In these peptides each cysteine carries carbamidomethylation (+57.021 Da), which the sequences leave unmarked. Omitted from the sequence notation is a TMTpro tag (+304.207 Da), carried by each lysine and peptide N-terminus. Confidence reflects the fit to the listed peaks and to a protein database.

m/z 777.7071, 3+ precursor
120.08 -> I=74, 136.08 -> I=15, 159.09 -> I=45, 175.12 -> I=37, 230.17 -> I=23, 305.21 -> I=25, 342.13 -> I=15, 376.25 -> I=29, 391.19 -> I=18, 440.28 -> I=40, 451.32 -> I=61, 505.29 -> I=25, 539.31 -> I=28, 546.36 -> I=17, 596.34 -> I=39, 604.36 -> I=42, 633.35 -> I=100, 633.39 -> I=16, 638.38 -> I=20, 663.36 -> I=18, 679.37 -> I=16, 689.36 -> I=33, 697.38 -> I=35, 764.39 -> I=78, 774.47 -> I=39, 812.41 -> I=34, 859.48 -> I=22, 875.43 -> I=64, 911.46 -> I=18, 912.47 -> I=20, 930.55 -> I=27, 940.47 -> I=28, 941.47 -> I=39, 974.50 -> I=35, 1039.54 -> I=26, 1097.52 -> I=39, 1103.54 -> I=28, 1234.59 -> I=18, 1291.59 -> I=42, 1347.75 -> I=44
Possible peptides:
1. AEQMFGEMEVWNAISER (firm)
PTMs: only the fixed ones | Chemical formula: C95[13C]7H156N24[15N]2O32S2 | Explained intensity: 50% | Bond coverage: 12 of 16 | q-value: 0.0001 | Order taken from the database: G6-E7, N12-I14, S15-E16
Annotation: 633.35 [b3]; 764.39 [b4]; 120.08 [F immonium]; 875.43 [y7]; 159.09 [W immonium]; 1097.52 [b7]; 175.12 [y1]; 974.50 [y8]; 689.36 [y6]; 376.25 [b1]; 1103.54 [y9]; 305.21 [intact tag]; 505.29 [b2]; 912.47 [b5 iso1]; 391.19 [y3]; 1234.59 [y10]; 911.46 [b5]

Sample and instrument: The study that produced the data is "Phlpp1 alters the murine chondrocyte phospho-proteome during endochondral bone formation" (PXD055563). Sample from Mus musculus. Sample details: material: chondrocytes; extract: total protein (unenriched); fraction: 12. Protein digestion was performed with trypsin. Spectrometer: Orbitrap Fusion Lumos.